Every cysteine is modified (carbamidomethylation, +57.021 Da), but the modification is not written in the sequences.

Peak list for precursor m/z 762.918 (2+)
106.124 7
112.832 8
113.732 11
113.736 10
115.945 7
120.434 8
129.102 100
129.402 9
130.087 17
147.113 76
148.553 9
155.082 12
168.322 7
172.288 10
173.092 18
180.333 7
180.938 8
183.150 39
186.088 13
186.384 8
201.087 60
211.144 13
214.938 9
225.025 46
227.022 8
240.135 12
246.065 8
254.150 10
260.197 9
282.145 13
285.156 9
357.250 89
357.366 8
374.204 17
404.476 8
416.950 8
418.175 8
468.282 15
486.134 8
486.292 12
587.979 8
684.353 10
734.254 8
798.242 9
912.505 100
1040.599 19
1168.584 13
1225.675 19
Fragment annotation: y1 +K at 147.113, y2 +I at 260.197, y3 +P at 357.250, y4 +E at 486.292, y8 at 912.505, y9 +K at 1040.599, y11 +GQ at 1225.675, b2 +EA at 201.087, b11 at 1168.584, y1-H2O at 129.102, y1-NH3 at 130.087, y4-H2O at 468.282, b3-H2O at 282.145, a2 at 173.092, PI-CO internal at 183.150, GQ internal at 186.088, PI internal at 211.144, VGQ internal at 285.156
ID: EAVGQKPETVEPIK, probability 99%
Modifications: none
Molecular formula: C67H113N17O23
Backbone bonds with an ion: 8 of 13
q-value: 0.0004
Stretches of unproven order: E1-A2, G4-Q5, P7-V10

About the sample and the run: Digested with trypsin. The peptides were measured on Q Exactive.